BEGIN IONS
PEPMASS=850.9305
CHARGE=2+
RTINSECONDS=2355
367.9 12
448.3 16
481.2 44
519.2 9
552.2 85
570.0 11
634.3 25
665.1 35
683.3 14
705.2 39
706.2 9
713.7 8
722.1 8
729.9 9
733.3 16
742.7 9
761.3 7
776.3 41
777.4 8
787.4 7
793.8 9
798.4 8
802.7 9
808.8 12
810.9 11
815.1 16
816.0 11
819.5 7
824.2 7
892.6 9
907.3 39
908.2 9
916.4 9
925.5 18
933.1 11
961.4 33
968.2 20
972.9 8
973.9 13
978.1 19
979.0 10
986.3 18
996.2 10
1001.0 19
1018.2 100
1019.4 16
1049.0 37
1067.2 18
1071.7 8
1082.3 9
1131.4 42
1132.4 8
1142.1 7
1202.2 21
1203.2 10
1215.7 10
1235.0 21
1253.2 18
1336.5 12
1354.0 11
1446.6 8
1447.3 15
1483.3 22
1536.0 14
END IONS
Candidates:
* E[Carbamidomethyl]AQLALGNAAADATEAK (25%)
* [Carbamidomethyl]-EAQLALGNAAADATEAK (25%)
Fragment assignments, assuming the first: 1018.2: y11, 552.2: b5-H2O, 481.2: y10²⁺ or b4-H2O, 1131.4: y12, 776.3: y8, 705.2: y7, 907.3: b9-H2O, 665.1: b6-H2O, 961.4: y10, 634.3: y6, 1202.2: y13, 925.5: b9, 1019.4: y11 iso1, 448.3: y4, 683.3: b6, 367.9: b3-H2O, 1336.5: b14-H2O, 570.0: b5, 1203.2: y13 iso1, 519.2: y5, 908.2: b9-H2O iso1, 706.2: y7 iso1, 1132.4: y12 iso1, 722.1: b7-H2O or y15²⁺, 777.4: y8 iso1

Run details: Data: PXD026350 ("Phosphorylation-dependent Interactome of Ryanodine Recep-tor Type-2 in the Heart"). The sample was prepared from Mus musculus. Sample details: material: heart ventricle lysate. Enzyme used for proteolysis: trypsin. Instrument and fragmentation method: LTQ Orbitrap Discovery, CID. MS2 resolution: low (0.5 m/z tolerance).